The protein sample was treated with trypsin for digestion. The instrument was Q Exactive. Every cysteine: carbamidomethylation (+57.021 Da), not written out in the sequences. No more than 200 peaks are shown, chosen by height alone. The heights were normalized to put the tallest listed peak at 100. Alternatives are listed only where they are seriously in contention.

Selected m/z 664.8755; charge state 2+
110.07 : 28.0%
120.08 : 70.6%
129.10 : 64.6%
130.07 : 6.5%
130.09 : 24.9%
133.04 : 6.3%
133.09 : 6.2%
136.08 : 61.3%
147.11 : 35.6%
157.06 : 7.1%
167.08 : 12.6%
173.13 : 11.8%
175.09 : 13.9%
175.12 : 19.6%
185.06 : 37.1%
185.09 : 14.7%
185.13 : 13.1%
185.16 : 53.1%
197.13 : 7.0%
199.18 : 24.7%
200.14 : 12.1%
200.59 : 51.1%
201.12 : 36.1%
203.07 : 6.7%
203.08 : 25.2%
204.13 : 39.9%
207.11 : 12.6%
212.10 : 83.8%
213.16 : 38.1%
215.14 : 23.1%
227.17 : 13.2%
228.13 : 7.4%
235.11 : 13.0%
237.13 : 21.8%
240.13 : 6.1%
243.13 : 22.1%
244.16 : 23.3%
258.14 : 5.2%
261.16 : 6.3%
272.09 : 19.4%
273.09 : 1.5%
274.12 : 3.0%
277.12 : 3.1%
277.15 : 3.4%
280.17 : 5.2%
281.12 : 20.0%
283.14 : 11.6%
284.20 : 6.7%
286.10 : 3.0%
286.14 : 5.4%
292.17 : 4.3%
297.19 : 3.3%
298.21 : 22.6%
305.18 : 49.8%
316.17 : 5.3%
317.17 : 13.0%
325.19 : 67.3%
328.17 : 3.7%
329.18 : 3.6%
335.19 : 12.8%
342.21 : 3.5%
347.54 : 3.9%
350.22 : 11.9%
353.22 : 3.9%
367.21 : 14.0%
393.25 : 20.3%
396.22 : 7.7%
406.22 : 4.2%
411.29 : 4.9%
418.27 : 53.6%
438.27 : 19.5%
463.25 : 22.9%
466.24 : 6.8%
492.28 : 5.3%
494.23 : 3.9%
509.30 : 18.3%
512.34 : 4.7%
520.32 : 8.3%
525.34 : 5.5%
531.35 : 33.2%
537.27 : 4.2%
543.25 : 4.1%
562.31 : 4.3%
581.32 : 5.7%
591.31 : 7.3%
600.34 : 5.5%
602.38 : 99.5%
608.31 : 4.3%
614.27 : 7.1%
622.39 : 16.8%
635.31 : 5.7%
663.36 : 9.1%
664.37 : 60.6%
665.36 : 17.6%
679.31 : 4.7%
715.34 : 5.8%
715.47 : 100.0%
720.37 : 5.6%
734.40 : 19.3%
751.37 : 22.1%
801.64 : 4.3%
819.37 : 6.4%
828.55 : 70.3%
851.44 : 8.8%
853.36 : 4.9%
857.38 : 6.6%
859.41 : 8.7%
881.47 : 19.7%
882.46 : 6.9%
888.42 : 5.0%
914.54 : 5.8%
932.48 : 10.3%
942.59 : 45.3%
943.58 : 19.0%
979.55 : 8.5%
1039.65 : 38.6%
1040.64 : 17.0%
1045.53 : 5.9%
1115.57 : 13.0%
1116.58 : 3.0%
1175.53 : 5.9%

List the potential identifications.
DSSPNLIAILTGK
ID confidence: 0.99

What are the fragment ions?
147.11 [y1 +K], 204.13 [y2 +G], 305.18 [y3 +T], 418.27 [y4 +L], 531.35 [y5 +I], 602.38 [y6 +A], 715.47 [y7 +I], 828.55 [y8 +L], 942.59 [y9 +N], 1039.65 [y10 +P], 520.32 [y10(2+)], 203.07 [b2 +DS], 614.27 [b6], 129.10 [y1-H2O], 130.09 [y1-NH3], 185.06 [b2-H2O], 272.09 [b3-H2O], 298.21 [int. LIA], 325.19 [int. PNL], 411.29 [int. LIAI], 438.27 [int. PNLI], 509.30 [int. PNLIA], 622.39 [int. PNLIAI], 273.09 [b3-H2O+i]

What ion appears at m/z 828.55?
The annotation at m/z 828.55 is y8, which stands for the last 8 residues (LIAILTGK), charge 1+.

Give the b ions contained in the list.
b2 and b6.

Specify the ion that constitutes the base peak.
The peak at m/z 715.47 belongs to y7, i.e. the last 7 residues (IAILTGK), charge 1+.

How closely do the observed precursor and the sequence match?
Against the calculated m/z of 664.8746, the error is +1.3 ppm.